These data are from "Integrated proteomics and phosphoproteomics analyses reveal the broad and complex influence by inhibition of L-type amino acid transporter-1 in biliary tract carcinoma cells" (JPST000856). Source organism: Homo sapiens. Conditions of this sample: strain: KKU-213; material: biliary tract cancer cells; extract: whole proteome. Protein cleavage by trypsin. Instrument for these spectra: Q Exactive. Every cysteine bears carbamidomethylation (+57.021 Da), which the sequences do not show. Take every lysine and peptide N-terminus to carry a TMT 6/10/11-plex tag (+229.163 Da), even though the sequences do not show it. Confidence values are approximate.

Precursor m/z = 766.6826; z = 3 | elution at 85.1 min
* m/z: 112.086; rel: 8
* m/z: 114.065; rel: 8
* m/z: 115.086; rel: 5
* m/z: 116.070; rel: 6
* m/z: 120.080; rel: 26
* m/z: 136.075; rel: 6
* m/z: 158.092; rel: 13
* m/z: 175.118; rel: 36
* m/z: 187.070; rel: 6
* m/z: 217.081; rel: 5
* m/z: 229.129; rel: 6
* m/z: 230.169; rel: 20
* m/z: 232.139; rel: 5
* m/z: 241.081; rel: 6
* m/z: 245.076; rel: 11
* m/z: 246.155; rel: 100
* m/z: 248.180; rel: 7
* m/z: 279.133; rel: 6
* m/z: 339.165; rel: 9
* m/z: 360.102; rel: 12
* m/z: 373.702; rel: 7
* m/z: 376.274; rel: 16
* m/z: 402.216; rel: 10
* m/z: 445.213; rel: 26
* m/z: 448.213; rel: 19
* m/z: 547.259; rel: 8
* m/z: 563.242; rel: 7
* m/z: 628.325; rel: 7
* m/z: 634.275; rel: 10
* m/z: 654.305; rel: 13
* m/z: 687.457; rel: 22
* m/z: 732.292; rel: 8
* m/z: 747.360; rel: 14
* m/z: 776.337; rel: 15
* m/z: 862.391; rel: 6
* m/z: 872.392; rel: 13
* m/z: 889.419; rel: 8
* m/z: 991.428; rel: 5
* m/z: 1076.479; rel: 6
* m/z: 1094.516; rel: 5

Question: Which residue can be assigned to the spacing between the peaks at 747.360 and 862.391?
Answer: It works out to 115.031, which fits aspartate (D) (residue mass 115.027).

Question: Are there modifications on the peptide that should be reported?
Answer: Yes; deamidation on N10.

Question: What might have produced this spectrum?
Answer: GDRSEDFGVN(deam)EDLADSDAR
Confidence: 98%

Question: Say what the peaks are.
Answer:
246.155 → y2
175.118 → y1
445.213 → b6^2+
120.080 → imm(F)
230.169 → whole tag
448.213 → y4
776.337 → b12^2+
747.360 → y7
158.092 → y1-NH3
872.392 → b6-NH3
654.305 → b10^2+
360.102 → internal N(deam)ED
245.076 → internal ED
634.275 → y6
402.216 → b2
547.259 → b8^2+
889.419 → b6
112.086 → imm(R-NH3)
628.325 → b4-NH3
563.242 → y5
187.070 → internal AD
229.129 → y2-NH3
862.391 → y8
1076.479 → b8-NH3
991.428 → y9
217.081 → internal SE

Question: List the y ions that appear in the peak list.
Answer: y1, y2, y4, y5, y6, y7, y8 and y9.

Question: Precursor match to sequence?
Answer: With a calculated m/z of 766.6822, the error comes to +0.6 ppm.